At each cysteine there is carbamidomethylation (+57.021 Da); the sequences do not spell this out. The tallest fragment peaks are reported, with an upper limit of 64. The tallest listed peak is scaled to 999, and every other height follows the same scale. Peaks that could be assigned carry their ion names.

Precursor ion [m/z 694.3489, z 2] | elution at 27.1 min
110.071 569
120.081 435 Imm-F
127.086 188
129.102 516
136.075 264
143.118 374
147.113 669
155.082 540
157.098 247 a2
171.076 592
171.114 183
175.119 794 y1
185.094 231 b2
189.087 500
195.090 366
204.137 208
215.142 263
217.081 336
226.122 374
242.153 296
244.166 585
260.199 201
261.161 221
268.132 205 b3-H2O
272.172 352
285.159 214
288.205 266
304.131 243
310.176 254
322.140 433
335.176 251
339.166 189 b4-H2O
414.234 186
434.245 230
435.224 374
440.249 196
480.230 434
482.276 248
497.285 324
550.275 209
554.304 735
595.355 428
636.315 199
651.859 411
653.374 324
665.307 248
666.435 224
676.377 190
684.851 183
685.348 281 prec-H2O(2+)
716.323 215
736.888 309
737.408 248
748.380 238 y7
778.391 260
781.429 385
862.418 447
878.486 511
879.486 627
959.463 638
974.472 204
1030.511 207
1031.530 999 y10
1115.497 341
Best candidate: SPTAPSVFSPAGNR (0.75) or RGGSGYHSRSPAR (0.05) or anything else (0.20)
The evidence is split between these peptides.

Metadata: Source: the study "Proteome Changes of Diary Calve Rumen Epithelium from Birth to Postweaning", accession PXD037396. The sample under study is from Bos taurus. Sample details: strain: Holstein; material: rumen epithelium. The protease used was trypsin. Precursors were fragmented using HCD; instrument: Q Exactive HF.